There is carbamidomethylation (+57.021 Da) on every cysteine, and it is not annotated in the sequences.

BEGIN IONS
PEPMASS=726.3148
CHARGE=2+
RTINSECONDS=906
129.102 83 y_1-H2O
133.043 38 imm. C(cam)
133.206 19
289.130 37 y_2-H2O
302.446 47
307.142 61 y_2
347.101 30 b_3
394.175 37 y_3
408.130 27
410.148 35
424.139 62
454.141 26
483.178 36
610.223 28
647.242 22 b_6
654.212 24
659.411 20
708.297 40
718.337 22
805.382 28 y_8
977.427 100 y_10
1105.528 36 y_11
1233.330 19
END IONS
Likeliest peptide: DACKGDSGGPLSCK (strong, 90%)
Modified residues: only the fixed ones; Formula: C56H94N18O23S2; Calculated mass: 1450.6181 Da; Precursor mass error: -2.1 ppm; Intensity explained: 54%; Cleavages seen: 5 of 13; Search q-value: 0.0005; Protein: Coagulation factor XI (F11, P03951); Protein positions: 569-582

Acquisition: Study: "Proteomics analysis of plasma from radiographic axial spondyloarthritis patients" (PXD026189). The origin of the sample is Homo sapiens. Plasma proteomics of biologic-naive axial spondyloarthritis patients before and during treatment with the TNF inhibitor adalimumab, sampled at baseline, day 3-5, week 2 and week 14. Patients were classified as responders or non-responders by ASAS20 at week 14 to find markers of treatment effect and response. Experimental condition: material: depleted plasma; time: baseline; treatment: none (pre-treatment); clinical group: axial spondyloarthritis, responder. Digest: trypsin. The mass spectrometer used for acquisition was Q Exactive HF.